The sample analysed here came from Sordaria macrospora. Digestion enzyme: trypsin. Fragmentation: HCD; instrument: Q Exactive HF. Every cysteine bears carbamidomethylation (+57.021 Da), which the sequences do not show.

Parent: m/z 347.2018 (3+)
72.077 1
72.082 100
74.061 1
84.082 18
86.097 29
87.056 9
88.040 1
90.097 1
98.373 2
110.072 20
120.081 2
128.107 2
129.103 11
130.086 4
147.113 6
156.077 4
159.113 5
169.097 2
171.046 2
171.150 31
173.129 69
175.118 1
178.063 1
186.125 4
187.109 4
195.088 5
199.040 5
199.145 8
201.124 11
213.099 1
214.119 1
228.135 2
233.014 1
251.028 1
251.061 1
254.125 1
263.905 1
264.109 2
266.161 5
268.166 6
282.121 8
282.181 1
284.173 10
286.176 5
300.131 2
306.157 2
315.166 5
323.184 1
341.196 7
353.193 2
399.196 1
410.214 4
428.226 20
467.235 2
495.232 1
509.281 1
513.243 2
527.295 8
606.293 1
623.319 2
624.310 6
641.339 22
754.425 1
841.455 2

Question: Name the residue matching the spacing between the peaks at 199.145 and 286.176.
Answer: The gap comes to 87.031. The residue that fits is serine (S), residue mass 87.032.

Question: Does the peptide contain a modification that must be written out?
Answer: No, none to report.

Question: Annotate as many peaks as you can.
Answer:
- y1 +K, 147.113
- y1^2+, 74.061
- y2 +H, 284.173
- y3 +G, 341.196
- y4 +S, 428.226
- y5 +V, 527.295
- y6 +N, 641.339
- y7 +I, 754.425
- y8 +S, 841.455
- b2 +VV, 199.145
- b3 +S, 286.176
- y1-18, 129.103
- y1-17, 130.086
- y2-18, 266.161
- y3-18, 323.184
- y4-18, 410.214
- y5-18, 509.281
- y6-17, 624.310
- b3-18, 268.166
- a2, 171.150
- internal-VS-28, 159.113
- internal-VS-18, 169.097
- internal-SI-28, 173.129
- internal-NV-28, 186.125
- internal-VS, 187.109
- internal-GH, 195.088
- internal-SI, 201.124
- internal-NV, 214.119
- internal-IN, 228.135
- internal-SGH-18, 264.109
- internal-SGH, 282.121
- internal-SIN, 315.166
- immonium V, 72.082
- immonium K-17, 84.082
- immonium L/I, 86.097
- immonium N, 87.056
- immonium H, 110.072

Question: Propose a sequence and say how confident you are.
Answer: VVSINVSGHK
Match confidence: very strong
Also possible: n/a